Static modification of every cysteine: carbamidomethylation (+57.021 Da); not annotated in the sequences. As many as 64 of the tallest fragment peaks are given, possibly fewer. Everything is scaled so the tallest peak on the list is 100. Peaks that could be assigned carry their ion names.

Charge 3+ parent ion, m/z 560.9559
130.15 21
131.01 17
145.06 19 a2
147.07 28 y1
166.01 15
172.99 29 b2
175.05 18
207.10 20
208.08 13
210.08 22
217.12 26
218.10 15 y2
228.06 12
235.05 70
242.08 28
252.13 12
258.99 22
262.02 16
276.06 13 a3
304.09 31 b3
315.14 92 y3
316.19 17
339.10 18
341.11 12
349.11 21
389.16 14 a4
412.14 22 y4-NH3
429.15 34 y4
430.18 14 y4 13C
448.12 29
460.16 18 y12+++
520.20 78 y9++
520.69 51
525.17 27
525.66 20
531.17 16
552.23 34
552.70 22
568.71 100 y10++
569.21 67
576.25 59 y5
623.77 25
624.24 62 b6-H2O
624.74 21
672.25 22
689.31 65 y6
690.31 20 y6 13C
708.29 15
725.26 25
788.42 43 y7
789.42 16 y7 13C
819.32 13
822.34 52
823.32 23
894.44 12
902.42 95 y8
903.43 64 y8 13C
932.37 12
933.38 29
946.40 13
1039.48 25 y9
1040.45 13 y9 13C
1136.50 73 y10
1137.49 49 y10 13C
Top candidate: N(deam)GMLQPHNVIFNPAK - probable
Modified residues: deamidation on N1
Elemental formula: C75H117N21O21S
Monoisotopic mass: 1679.8454 Da
Precursor error: +0.3 ppm
Matched intensity: 55%
Backbone bonds with an ion: 12 of 14
From protein: Plastocyanin (Tery_2563, Q111R2)
Position in protein: 64-78
Species: Trichodesmium erythraeum

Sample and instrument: Species: Trichodesmium erythraeum IMS101. The sample: strain: IMS101. Digestion enzyme: trypsin. Spectrometer: Orbitrap Fusion. Fragment tolerance: 0.5 m/z.